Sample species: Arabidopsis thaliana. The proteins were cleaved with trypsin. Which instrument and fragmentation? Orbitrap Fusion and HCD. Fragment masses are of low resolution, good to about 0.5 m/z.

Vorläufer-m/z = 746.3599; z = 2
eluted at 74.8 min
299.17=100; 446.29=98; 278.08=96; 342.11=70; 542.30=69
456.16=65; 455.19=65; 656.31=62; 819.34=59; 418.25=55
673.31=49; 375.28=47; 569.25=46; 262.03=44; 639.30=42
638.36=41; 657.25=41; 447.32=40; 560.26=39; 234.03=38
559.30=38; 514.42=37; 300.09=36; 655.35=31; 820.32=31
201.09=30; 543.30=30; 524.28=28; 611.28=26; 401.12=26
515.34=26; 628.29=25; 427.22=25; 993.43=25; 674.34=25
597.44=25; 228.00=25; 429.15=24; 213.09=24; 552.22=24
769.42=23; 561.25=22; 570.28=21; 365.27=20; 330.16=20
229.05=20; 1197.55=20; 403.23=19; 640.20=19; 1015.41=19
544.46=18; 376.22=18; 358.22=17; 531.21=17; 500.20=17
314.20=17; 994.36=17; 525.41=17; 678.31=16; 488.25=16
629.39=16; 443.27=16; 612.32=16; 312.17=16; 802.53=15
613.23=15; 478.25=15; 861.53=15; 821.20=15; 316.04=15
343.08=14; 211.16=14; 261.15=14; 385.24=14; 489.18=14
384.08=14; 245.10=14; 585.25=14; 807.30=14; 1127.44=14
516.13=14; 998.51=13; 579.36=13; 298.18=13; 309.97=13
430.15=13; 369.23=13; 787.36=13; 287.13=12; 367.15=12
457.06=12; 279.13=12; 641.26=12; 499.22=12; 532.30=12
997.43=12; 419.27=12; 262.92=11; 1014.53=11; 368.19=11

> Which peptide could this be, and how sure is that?
ALNFINPDELSMQ
Certainty: almost certain
Next best: none close

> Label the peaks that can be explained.
278.08 y2 +MQ
365.27 y3 +S
478.25 y4 +L
819.34 y7 +PDE
299.17 b3 +ALN
446.29 b4 +F
559.30 b5 +I
673.31 b6 +N
1014.53 b9 +PDE
429.15 b4-NH3
542.30 b5-NH3
655.35 b6-H2O
997.43 b9-NH3
1197.55 b11-NH3
418.25 a4
447.32 b4 M+1
543.30 b5-NH3 M+1
674.34 b6 M+1
820.32 y7 M+1

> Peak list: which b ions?
b3, b4, b5, b6 and b9.

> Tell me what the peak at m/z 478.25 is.
The peak at m/z 478.25 belongs to y4, i.e. the last 4 residues (LSMQ), charge 1+.